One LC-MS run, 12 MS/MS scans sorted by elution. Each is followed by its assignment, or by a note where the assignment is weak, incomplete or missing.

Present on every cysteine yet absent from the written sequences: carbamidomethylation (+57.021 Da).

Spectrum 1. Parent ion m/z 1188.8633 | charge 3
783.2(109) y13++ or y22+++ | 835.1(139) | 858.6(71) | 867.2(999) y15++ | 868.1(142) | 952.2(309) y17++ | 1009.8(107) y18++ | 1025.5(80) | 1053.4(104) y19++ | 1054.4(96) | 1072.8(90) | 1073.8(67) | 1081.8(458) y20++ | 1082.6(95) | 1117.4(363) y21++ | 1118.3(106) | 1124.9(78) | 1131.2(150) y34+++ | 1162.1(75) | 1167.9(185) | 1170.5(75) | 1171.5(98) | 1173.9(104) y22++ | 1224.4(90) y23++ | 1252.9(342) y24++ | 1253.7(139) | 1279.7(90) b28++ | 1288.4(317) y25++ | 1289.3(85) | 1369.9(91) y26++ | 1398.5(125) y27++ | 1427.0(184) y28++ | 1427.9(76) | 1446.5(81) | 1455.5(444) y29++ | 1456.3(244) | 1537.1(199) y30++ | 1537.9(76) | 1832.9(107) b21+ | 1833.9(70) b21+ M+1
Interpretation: SSSSGSYGGGYAGTLAGSDGLPAGNEKETM(ox)QNLNDR, 0.85; or SSSSGSYGGGYAGTLAGSDGLP(ox)AGNEKETMQNLNDR, 0.05
The fragments leave the site open.
Modifications: oxidation on M30; Mass error: -0.7 ppm; Bonds covered: 17 of 35; Residues the ladder does not order: S3-S6, G20-L21, P22-E28, T29-R36

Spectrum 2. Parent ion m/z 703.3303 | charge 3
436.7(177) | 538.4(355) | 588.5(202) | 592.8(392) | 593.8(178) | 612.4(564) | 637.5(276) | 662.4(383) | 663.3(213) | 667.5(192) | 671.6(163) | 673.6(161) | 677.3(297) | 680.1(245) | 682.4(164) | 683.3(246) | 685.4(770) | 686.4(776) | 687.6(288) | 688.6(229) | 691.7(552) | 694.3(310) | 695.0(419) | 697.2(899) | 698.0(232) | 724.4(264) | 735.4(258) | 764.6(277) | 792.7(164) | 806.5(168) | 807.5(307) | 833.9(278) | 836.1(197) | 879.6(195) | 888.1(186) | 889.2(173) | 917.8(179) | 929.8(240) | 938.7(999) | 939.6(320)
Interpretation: unassigned

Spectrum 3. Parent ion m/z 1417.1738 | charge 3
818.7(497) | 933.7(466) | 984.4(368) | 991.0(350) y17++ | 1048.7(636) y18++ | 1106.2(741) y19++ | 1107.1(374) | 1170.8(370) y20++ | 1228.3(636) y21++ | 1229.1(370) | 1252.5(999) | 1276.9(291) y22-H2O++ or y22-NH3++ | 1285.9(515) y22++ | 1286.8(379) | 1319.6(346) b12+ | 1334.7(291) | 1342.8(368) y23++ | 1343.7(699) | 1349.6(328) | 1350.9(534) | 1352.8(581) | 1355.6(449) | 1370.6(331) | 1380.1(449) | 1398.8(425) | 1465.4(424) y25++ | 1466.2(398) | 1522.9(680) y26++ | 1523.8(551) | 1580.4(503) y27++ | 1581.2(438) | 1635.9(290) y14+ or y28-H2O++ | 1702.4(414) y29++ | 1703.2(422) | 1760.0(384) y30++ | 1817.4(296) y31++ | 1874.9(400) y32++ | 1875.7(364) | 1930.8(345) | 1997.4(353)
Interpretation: LAADEDDDDEDDDEDDDEDDDDDDFDEEEAEEKAPVK as its M+2 isotope, 0.90
Modifications: none; Bonds covered: 14 of 36; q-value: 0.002; Residues the ladder does not order: L1-E5, D9-E10, D13-E14, D21-K37

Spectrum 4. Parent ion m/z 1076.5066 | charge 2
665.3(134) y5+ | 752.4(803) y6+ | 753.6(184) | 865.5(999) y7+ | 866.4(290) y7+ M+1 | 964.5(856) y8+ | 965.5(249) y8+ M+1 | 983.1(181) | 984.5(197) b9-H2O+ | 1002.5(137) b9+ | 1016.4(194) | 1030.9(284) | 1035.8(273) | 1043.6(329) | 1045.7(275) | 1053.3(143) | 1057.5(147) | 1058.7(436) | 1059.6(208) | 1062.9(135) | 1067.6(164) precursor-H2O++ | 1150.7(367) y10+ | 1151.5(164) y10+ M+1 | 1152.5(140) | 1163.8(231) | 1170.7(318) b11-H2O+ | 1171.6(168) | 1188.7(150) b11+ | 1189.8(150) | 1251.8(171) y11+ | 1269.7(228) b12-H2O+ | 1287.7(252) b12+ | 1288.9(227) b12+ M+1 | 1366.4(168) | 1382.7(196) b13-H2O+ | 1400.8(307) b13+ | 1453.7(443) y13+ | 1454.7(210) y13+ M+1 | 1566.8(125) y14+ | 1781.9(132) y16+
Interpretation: ELQSQISDTSVVLSM(ox)DNNR, 0.90
Modifications: oxidation on M15; Mass error: -5.9 ppm; Bonds covered: 9 of 18; Residues the ladder does not order: E1-Q3, S4-Q5, S7-D8, S10-V11, M15-R19

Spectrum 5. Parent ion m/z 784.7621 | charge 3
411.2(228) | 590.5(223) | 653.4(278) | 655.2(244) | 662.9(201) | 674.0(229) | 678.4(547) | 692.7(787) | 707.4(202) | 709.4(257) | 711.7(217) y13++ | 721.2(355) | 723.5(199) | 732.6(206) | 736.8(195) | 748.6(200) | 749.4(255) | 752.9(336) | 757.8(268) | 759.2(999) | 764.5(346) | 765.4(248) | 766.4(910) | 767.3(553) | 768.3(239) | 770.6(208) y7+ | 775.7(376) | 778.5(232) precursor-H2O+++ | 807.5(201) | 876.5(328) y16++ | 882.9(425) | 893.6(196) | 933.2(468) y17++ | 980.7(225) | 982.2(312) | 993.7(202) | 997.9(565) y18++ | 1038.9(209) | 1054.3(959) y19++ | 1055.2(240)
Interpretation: PFLELDTNLPADRVPAGLEKR as its M+1 isotope, 0.90
Modifications: none; Bonds covered: 6 of 20; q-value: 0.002; Residues the ladder does not order: P1-F2, D6-N8, L9-V14, P15-R21

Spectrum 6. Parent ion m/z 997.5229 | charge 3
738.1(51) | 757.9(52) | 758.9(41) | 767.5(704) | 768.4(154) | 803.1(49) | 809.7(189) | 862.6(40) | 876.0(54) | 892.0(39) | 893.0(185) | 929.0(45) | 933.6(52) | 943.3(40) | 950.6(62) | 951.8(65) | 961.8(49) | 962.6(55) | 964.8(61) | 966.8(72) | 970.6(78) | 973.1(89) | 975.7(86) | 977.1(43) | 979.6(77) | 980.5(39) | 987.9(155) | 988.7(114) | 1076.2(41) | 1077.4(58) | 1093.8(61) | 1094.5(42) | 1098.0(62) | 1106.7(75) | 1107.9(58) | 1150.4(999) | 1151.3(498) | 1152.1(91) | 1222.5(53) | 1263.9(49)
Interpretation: unidentified

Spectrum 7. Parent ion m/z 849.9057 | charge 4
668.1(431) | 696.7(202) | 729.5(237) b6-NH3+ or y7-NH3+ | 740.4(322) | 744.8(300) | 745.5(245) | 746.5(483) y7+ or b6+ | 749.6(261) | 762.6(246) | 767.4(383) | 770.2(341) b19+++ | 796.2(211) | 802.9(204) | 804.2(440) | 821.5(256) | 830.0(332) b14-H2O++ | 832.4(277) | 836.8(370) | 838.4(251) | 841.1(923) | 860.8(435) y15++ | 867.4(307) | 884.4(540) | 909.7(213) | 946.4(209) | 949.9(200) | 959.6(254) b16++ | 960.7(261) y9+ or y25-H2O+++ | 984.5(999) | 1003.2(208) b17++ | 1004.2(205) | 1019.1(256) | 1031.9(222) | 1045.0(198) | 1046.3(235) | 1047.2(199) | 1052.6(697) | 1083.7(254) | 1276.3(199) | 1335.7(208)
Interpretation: LQEEM(ox)VQREEAESTLQSFRQ(deam)DVDNASLAR, 0.50; or LQEEM(ox)VQREEAESTLQSFR(cit)QDVDNASLAR, 0.20; or LQEEM(ox)VQREEAESTLQSFRQDVDN(deam)ASLAR, 0.05; or LQEEM(ox)VQREEAESTLQ(deam)SFRQDVDNASLAR, 0.05
The fragments leave the site open.

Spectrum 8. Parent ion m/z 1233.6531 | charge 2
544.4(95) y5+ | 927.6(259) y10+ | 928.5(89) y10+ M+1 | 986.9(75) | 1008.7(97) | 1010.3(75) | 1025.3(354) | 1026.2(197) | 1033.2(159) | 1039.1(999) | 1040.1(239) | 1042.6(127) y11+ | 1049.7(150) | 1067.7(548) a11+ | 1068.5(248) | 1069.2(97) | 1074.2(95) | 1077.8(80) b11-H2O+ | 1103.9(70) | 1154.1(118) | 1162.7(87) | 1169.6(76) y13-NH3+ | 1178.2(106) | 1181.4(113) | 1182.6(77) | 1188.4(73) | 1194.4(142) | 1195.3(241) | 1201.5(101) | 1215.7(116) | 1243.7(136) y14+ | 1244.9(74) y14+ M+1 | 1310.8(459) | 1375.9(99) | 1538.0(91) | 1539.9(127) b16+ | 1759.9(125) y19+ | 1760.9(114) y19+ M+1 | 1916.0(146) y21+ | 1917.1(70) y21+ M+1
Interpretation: LPQLVGVSTSLQGGSN(deam)GAAAIGQPSR, 0.60

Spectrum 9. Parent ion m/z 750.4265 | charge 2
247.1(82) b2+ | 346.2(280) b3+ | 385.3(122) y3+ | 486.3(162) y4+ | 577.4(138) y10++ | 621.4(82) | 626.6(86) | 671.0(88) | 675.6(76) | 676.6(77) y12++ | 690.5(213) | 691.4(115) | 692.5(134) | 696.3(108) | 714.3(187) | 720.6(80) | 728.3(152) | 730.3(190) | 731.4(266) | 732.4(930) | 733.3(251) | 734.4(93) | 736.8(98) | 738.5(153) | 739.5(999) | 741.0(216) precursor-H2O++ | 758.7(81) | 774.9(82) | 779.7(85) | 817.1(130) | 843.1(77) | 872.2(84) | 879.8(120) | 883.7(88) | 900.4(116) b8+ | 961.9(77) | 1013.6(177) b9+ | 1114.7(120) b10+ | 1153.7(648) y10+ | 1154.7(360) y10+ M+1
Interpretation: M(ox)VVPLACLLTPLR as its M+1 isotope, 0.99
Modifications: oxidation on M1; Bonds covered: 6 of 12; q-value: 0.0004; Residues the ladder does not order: P4-L8, P11-R13

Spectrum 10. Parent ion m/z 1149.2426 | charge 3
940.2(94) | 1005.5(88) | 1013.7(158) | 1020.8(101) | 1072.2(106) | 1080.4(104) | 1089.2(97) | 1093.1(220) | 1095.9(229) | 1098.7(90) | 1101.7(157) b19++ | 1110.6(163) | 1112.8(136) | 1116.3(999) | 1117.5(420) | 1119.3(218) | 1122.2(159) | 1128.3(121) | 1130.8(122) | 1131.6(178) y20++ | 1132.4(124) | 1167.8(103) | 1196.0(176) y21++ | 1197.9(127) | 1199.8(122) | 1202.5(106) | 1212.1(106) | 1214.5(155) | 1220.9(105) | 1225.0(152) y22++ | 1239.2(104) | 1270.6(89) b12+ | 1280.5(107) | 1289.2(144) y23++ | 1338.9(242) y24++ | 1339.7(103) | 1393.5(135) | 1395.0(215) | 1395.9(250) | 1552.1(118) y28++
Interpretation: DKVEALIVEGESQFRENQEEQAGLLDELAGK as its M+1 isotope, 0.90
Modifications: none; Bonds covered: 8 of 30; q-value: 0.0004; Residues the ladder does not order: D1-V3, E4-I7, Q13-E19, E20-K31

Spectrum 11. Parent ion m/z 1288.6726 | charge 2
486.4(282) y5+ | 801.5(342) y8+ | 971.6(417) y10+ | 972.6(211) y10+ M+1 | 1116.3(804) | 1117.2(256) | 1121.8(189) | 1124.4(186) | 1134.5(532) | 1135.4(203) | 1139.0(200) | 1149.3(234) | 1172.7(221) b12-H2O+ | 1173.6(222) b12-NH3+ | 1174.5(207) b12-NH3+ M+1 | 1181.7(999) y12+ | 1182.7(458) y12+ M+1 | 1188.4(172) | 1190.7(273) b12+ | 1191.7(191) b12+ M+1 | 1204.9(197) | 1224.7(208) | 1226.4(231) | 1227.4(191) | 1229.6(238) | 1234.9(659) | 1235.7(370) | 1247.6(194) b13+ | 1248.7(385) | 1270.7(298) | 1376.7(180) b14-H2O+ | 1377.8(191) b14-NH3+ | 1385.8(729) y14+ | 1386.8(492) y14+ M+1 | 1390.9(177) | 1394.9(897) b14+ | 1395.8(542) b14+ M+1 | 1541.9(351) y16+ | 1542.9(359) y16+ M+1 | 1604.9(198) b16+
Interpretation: TLITNDGTAFGVGFPIGITVDPANGK as its M+1 isotope, 0.90
Modifications: none; Bonds covered: 7 of 25; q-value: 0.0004; Residues the ladder does not order: T1-F10, G11-V12, P15-I16, G17-I18, T19-D21, P22-K26

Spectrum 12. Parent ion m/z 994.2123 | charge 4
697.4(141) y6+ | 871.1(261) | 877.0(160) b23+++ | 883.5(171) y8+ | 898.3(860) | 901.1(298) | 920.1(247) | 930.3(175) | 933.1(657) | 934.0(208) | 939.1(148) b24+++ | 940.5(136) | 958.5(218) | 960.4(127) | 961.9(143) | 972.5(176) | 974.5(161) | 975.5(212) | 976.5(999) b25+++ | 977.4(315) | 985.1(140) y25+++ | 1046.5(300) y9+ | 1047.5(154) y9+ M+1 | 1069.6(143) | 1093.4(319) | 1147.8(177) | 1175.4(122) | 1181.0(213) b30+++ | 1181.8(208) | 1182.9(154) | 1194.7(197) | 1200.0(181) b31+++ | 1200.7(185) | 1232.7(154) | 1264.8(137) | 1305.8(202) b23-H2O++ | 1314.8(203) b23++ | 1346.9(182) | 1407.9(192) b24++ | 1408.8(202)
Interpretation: EGDVDKDFDM(ox)PFVFAEVNADRITWIYDAYTGTQK as its M+1 isotope, 0.70; or EGDVDKDFDMP(ox)FVFAEVNADRITWIYDAYTGTQK as its M+1 isotope, 0.05
The fragments leave the site open.

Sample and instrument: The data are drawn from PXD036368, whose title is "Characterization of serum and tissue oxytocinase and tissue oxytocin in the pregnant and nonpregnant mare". Sample: Equus caballus. Peptides were generated by digestion with trypsin. Measurements were performed with Orbitrap Fusion as the instrument. Fragments were measured at unit resolution, so match them within 0.5 m/z.